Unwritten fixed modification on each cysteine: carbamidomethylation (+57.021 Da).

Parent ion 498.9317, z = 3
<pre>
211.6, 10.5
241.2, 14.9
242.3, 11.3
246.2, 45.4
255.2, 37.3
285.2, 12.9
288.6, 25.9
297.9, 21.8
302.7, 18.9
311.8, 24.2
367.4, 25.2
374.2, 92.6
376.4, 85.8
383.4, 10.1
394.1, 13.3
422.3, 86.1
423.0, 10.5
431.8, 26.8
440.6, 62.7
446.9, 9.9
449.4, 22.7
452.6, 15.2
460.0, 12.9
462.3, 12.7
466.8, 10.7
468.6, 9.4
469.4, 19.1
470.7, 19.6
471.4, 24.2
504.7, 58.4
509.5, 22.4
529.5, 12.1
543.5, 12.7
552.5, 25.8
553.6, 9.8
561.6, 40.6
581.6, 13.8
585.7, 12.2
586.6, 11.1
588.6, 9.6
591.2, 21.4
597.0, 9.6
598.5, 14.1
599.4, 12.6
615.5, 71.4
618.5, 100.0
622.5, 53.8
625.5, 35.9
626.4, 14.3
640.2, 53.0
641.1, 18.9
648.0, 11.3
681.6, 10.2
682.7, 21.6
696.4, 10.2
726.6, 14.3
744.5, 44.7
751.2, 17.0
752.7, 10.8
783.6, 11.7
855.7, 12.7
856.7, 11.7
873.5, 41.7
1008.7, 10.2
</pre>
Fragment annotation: y2 +AR 246.2, y3 +Q 374.2, y5 +QI 615.5, y6 +E 744.5, y7 +E 873.5, b2 +RQ 285.2, b3 +H 422.3, b4^2 +S 255.2, b5 +L 622.5, b5^2 311.8, b6^2 +E 376.4, b8^2 +EQ 504.7, b9^2 +I 561.6, b10^2 +Q 625.5, b6-H2O^2 367.4, b7-H2O^2 431.8, b9-H2O^2 552.5
Peptide matches:
1. RQHSLEEQIQAR (near certain)
Mods: none
Monoisotopic mass: 1493.7699 Da
Precursor mass error: +2.3 ppm
Cleavages seen: 9 of 11
From protein: Spectrin alpha chain, erythrocytic 1 (SPTA1, F1MMQ8)
Position in protein: 2252-2263
Protein's organism: Bos taurus
Precursor neutral mass: 1493.773 Da

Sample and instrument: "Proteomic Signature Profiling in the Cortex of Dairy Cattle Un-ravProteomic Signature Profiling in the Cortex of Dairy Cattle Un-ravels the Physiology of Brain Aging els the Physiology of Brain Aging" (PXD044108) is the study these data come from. The sample under study is from Bos taurus. Sample details: material: brain cortex; health: healthy; treatment: aged (16-24 years). Peptides were produced with trypsin as the protease. Instrument and fragmentation method: LTQ Orbitrap, CID. Fragment masses are of low resolution, good to about 0.5 m/z.